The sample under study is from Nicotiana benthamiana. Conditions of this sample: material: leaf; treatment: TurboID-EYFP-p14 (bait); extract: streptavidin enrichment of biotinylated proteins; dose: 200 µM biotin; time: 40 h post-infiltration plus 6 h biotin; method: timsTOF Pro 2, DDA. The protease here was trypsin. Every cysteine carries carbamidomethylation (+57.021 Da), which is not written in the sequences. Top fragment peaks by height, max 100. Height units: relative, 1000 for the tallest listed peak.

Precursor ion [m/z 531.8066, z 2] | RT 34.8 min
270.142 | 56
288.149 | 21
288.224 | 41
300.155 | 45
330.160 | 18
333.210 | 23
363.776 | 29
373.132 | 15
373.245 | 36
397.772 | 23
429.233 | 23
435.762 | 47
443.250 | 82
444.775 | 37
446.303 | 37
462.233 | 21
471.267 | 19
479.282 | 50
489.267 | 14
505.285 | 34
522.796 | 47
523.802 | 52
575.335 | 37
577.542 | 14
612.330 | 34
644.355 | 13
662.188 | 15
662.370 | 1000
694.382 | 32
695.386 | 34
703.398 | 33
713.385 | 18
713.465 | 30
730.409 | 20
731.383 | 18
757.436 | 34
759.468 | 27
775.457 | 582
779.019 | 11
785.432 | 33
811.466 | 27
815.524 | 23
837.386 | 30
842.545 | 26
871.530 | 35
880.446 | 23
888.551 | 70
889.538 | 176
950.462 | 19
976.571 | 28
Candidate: SSLLSELVSK [0.50]; or SSILSELVSK [0.50]
I/L variants: identical fragment masses.
Labelled peaks under the best match: [(270.142, "b3-H2O"), (333.210, "y3"), (429.233, "SELV internal"), (435.762, "y8-H2O++"), (443.250, "LLSE internal"), (444.775, "y8++"), (446.303, "y4"), (479.282, "y9-H2O++"), (522.796, "prec-H2O++"), (575.335, "y5"), (644.355, "y6-H2O"), (662.370, "y6"), (730.409, "b7"), (757.436, "y7-H2O"), (775.457, "y7"), (811.466, "b8-H2O"), (871.530, "y8-NH3"), (888.551, "y8")]